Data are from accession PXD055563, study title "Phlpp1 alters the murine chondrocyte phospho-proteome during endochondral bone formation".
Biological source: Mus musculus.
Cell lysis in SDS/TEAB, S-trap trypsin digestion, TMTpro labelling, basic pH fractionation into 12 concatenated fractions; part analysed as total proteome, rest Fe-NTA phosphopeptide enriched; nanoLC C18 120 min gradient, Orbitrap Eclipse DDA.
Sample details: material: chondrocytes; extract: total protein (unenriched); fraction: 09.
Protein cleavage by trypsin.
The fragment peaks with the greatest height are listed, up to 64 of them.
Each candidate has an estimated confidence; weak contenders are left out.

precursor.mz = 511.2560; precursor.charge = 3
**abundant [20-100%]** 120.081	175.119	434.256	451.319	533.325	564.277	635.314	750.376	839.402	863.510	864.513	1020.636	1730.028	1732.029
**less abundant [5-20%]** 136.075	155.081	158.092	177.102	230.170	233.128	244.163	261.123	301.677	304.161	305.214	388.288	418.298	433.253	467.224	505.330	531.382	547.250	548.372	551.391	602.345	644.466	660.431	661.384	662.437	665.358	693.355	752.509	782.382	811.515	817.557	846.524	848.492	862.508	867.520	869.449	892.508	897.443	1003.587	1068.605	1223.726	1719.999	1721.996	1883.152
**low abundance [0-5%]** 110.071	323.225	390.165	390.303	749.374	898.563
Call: (tmtpro)-EVC(cam)GFAPYER - near certain, 99%
Modifications: a TMTpro tag on the N-terminus and carbamidomethylation on C3
Calculated mass: 1530.7462 Da
Bonds covered: 9 of 9
Protein: Large ribosomal subunit protein eL36 (Rpl36, P47964)
Species: Mus musculus
Precursor neutral mass: 1530.746 Da
Ions assigned:
  120.081 F immonium
  136.075 Y immonium
  158.092 y1-17
  175.119 y1
  233.128 int. PY-28
  261.123 int. PY
  304.161 y2
  305.214 whole tag
  390.165 int. PYE
  434.256 b1
  467.224 y3
  505.330 a2
  533.325 b2
  547.250 y4-17
  564.277 y4
  635.314 y5
  665.358 a3
  693.355 b3
  750.376 b4
  782.382 y6
  839.402 y7
  869.449 a5
  897.443 b5